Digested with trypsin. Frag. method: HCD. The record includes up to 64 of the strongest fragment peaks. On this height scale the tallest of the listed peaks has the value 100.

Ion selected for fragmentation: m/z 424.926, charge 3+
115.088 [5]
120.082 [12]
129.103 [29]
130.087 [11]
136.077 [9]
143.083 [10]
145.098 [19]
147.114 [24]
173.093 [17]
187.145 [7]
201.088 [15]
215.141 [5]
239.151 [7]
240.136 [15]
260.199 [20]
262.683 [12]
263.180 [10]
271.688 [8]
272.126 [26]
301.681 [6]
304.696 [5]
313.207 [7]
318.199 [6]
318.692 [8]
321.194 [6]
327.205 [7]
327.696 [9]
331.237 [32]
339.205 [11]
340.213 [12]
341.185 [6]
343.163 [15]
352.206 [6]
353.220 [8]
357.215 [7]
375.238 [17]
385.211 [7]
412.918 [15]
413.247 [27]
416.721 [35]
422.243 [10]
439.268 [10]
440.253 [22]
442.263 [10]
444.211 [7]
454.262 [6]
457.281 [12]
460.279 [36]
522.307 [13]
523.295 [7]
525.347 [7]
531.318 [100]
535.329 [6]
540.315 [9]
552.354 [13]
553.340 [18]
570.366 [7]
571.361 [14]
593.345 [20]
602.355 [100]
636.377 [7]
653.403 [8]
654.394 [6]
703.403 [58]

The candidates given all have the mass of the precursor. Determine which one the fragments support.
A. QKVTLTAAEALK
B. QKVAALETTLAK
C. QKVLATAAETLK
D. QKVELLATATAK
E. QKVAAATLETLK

The answer is A, QKVTLTAAEALK.

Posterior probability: 99%
Peak assignments: 115.09 = internal AA-CO, 120.08 = b2-H2O++, 129.10 = y1-H2O, 130.09 = y1-NH3, 143.08 = internal AA, 145.10 = internal TA-CO, 147.11 = y1, 173.09 = internal TA, 187.15 = internal TL-CO, 201.09 = internal AE, 215.14 = internal TL, 239.15 = b2-H2O, 240.14 = b2-NH3, 260.20 = y2, 272.13 = internal AAE, 301.68 = y6++, 327.21 = b6-H2O++, 327.70 = b6-NH3++, 331.24 = y3, 339.21 = b3-NH3, 343.16 = internal AAEA, 352.21 = y7++, 357.22 = internal LTAA, 385.21 = internal AEAL, 439.27 = b4-H2O, 440.25 = b4-NH3, 457.28 = b4, 460.28 = y4, 531.32 = y5, 552.35 = b5-H2O, 553.34 = b5-NH3, 570.37 = b5, 602.36 = y6, 653.40 = b6-H2O, 703.40 = y7